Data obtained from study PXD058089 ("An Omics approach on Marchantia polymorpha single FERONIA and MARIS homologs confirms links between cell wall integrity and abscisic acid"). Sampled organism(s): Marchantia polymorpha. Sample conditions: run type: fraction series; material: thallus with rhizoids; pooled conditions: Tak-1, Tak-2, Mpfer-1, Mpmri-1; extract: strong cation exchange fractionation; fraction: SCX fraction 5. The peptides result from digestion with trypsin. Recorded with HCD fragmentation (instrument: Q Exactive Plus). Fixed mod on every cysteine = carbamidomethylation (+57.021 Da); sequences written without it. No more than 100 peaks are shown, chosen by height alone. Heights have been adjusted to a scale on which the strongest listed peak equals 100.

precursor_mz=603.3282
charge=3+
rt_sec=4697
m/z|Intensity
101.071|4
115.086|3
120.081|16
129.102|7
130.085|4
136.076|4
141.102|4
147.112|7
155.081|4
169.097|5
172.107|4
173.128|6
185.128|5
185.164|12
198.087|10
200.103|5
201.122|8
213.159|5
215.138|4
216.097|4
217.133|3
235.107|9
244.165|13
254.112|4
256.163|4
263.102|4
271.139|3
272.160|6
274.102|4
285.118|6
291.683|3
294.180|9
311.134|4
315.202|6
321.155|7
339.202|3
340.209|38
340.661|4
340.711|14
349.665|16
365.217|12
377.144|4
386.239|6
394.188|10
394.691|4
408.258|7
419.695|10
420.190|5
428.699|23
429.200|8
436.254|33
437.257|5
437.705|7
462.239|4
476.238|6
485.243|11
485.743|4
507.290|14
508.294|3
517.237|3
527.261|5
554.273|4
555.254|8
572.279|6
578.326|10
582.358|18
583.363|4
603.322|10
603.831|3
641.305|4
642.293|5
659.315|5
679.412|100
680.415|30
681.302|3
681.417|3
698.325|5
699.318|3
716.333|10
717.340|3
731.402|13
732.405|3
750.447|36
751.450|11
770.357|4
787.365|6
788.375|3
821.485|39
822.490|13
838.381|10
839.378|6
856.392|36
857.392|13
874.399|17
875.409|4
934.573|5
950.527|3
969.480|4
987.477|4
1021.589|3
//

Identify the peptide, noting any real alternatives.
  QAAGPFSGASLAAPPVAAPK (confidence 99%)

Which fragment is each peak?
* 101.07 = a1
* 120.08 = immonium F
* 129.10 = y1-18
* 130.09 = y1-17
* 141.10 = int. AP-28
* 147.11 = y1
* 155.08 = int. GP
* 169.10 = int. AP
* 172.11 = a2
* 173.13 = int. SL-28
* 185.13 = int. LA
* 198.09 = int. SGA-18
* 200.10 = b2
* 201.12 = int. SL
* 216.10 = int. SGA
* 235.11 = int. FS
* 244.17 = y2
* 254.11 = b3-17
* 256.16 = int. LAA
* 271.14 = b3
* 272.16 = int. ASL
* 291.68 = y6^2
* 294.18 = int. PPV
* 311.13 = b4-17
* 315.20 = y3
* 339.20 = int. PVAA
* 340.21 = y7^2
* 340.71 = y7^2+i
* 365.22 = int. APPV
* 386.24 = y4
* 436.25 = int. PPVAA
* 437.26 = int. PPVAA+i
* 554.27 = b6-18
* 555.25 = b6-17
* 572.28 = b6
* 582.36 = y6
* 583.36 = y6+i
* 603.32 = prec^3
* 641.31 = b7-18
* 659.32 = b7
* 679.41 = y7
* 680.42 = y7+i
* 681.42 = y7+2i
* 698.33 = b8-18
* 716.33 = b8
* 717.34 = b8+i
* 750.45 = y8
* 751.45 = y8+i
* 787.37 = b9
* 788.38 = b9+i
* 821.49 = y9
* 822.49 = y9+i
* 856.39 = b10-18
* 857.39 = b10-18+i
* 874.40 = b10
* 875.41 = b10+i
* 934.57 = y10
* 969.48 = b11-18
* 987.48 = b11